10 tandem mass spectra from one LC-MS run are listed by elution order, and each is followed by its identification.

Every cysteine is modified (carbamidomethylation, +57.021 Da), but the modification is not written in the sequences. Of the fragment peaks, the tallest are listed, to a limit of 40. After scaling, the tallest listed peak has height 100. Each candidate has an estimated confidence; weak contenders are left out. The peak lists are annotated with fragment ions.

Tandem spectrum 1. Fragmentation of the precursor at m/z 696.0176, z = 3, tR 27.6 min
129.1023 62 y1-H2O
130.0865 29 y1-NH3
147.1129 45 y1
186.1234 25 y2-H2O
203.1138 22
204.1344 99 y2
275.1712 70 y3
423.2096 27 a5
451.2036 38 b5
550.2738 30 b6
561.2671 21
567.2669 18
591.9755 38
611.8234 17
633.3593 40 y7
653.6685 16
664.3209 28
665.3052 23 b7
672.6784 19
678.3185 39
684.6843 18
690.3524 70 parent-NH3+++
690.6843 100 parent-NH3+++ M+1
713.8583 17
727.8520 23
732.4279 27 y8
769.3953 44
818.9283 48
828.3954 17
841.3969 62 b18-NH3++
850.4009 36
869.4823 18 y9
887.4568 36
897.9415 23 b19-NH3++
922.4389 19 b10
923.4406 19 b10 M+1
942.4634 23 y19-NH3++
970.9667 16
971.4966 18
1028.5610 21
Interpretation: AGGQHVDSIGHGTHVSGTIAGK
Posterior probability: 90%
Competing matches: -
Measured neutral mass: 2085.031 Da

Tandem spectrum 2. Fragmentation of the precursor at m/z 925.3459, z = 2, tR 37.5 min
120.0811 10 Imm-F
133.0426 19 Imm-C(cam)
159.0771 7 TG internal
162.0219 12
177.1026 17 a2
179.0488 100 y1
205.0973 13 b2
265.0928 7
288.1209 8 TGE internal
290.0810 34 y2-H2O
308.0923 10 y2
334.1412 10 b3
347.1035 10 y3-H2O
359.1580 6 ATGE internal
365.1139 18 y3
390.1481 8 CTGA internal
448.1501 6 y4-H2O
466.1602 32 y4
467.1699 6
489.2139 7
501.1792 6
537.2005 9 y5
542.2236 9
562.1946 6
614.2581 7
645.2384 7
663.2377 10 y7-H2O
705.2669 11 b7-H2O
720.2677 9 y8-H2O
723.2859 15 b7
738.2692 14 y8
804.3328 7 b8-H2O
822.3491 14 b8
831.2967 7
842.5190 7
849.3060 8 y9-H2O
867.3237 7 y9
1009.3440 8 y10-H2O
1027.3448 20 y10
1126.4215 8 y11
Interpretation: GFECTGAVCEGGSATGEC via the M+1 peak
Posterior probability: 99%
Competing matches: -
Measured neutral mass: 1848.677 Da (M+1 peak)

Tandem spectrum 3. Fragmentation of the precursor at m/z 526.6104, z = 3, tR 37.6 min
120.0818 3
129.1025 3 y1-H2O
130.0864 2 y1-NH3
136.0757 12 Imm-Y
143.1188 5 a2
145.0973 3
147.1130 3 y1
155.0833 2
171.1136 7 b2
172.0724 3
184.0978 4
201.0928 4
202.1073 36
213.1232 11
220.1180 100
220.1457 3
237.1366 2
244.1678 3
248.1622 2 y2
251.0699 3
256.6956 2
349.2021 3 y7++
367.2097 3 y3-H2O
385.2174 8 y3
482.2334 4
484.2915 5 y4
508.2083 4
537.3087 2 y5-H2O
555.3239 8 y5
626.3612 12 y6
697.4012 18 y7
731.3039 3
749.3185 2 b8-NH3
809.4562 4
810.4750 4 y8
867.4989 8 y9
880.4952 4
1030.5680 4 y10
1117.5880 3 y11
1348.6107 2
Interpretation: IGNSSSYGLAAAVHTK via the M+2 peak
Posterior probability: 99%
Competing matches: -
Measured neutral mass: 1576.809 Da (M+2 peak)

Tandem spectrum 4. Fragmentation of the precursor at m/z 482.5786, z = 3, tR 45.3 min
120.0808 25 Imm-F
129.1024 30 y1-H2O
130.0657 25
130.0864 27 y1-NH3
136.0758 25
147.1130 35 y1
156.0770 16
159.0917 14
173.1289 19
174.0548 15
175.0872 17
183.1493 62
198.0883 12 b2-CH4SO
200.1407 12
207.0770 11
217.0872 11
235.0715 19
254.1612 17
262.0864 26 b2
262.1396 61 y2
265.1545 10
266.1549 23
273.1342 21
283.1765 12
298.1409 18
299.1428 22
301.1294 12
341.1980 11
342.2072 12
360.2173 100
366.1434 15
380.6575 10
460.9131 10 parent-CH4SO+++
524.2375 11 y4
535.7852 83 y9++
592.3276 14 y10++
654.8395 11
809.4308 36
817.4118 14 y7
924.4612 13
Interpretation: M[Oxidation]NIPRPPVFDDK via the M+1 peak
Posterior probability: 99%
Competing matches: -
Measured neutral mass: 1444.714 Da (M+1 peak)

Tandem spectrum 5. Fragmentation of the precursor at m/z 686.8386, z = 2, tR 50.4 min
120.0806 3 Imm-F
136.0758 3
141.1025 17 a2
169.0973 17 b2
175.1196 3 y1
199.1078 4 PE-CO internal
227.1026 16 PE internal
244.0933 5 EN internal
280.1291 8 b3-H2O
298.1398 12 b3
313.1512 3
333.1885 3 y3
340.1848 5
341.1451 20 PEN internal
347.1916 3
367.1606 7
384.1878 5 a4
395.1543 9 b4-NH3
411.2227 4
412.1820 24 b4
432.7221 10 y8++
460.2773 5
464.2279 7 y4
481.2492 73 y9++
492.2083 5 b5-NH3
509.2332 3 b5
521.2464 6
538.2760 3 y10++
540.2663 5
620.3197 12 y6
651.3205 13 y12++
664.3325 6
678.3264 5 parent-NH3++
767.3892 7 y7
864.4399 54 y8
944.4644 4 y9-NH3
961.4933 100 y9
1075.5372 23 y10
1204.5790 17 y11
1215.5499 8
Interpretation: APENPPFGVMSAR
Posterior probability: 99%
Competing matches: -
Measured neutral mass: 1371.663 Da

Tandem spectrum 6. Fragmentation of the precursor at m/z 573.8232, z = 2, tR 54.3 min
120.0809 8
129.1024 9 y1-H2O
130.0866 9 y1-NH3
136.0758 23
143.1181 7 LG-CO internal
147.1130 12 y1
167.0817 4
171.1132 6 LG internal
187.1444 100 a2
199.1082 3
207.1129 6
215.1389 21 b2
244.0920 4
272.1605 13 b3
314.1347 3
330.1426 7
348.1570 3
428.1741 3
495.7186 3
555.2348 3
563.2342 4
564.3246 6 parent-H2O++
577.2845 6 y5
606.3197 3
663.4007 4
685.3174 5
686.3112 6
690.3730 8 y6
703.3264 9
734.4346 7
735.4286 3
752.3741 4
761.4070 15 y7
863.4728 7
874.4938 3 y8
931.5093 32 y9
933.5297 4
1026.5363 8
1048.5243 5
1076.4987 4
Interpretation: TLGLALSDEVK via the M+1 peak
Posterior probability: 99%
Competing matches: -
Measured neutral mass: 1145.632 Da (M+1 peak)

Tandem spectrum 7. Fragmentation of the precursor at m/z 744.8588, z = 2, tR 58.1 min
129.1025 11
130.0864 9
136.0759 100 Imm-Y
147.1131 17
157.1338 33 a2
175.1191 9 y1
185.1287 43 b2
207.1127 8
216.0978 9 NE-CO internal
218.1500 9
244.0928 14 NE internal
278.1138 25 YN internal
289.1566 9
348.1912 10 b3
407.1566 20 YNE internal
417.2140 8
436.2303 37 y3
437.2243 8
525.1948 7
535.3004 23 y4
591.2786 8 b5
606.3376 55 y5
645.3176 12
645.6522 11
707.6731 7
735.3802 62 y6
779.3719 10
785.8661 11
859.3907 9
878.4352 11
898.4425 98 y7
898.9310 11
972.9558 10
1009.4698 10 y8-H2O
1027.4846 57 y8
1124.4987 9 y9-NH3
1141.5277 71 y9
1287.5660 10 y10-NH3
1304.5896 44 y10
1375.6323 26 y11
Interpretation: IAYNEYEAVFNR
Posterior probability: 99%
Competing matches: -
Measured neutral mass: 1487.703 Da

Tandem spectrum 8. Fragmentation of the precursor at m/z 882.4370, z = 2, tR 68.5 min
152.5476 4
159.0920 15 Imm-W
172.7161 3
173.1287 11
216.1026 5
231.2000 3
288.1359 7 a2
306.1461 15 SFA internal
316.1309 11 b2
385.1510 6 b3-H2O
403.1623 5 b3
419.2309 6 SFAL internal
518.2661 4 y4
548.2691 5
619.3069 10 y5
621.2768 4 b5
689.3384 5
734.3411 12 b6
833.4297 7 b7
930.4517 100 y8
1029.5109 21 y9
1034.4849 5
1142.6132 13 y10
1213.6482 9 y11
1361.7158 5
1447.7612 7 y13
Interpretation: WESFALVPVDTDQQK via the M+1 peak
Posterior probability: 99%
Competing matches: -
Measured neutral mass: 1762.859 Da (M+1 peak)

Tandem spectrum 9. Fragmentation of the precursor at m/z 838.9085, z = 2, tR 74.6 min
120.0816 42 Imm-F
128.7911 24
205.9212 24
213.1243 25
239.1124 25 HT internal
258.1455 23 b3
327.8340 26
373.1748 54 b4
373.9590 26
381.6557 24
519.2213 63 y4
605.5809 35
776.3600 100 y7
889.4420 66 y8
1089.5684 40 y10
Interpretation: SGLDTNSLLGSIHTFD
Posterior probability: 90%
Competing matches: -
Measured neutral mass: 1675.802 Da

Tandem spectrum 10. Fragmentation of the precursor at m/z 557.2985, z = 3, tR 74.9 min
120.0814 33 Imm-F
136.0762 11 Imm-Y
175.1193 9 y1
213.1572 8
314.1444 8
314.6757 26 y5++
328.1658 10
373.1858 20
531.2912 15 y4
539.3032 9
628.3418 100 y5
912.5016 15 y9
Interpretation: IYSFFVGGAVPENLR via the M+1 peak
Posterior probability: 90%
Competing matches: -
Measured neutral mass: 1668.874 Da (M+1 peak)

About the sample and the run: Species in the dataset: Lathyrus oleraceus and Aspergillus oryzae RIB40. Recorded for this sample: material: aqueous extract of colonized pea; time: 7 days; medium: whole yellow pea (solid-state fermentation). Digestion protease: trypsin. Mass spectrometer used: Orbitrap Exploris 480.